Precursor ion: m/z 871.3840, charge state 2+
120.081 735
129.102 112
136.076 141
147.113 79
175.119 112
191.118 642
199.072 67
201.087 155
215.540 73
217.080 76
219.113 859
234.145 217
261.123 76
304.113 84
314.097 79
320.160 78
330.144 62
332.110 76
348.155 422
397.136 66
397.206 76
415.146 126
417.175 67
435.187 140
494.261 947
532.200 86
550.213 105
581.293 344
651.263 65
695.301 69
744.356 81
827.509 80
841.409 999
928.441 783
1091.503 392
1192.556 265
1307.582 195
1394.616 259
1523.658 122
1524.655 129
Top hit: FAESDTYSPYSPYSK
Confidence: very strong, 99%
PTMs: none
Intensity explained: 95%
Protein match: Extrinsic protein in photosystem II (Esi_0099_0089, D8LUC2)
Species: Ectocarpus siliculosus
Cleavage: one end was not made by the enzyme
Residues the ladder does not order: F1-A2
Assigned peaks: F immonium at 120.081, y_1-H2O at 129.102, Y immonium at 136.076, y_1 at 147.113, a_2 at 191.118, ES-H2O internal at 199.072, AE internal at 201.087, ES internal at 217.080, b_2 at 219.113, y_2 at 234.145, PY internal at 261.123, SDT internal at 304.113, ESD-H2O internal at 314.097, a_3 at 320.160, b_3-H2O at 330.144, ESD internal at 332.110, b_3 at 348.155, y_3 at 397.206, b_4-H2O at 417.175, b_4 at 435.187, y_4 at 494.261, b_5-H2O at 532.200, b_5 at 550.213, y_5 at 581.293, b_6 at 651.263, PYSPYS internal at 695.301, y_6 at 744.356, y_7 at 841.409, y_8 at 928.441, y_9 at 1091.503, y_10 at 1192.556, y_11 at 1307.582, y_12 at 1394.616, y_13 at 1523.658, y_13 isotope at 1524.655

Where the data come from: Sample: Ectocarpus siliculosus. Conditions of this sample: strain: Ec32; material: histones from isolated nuclei; extract: acid-extracted histones, SDS-PAGE gel band, protease digest. Digestion: trypsin. Fragmentation was carried out by HCD, with Q Exactive HF-X as the instrument.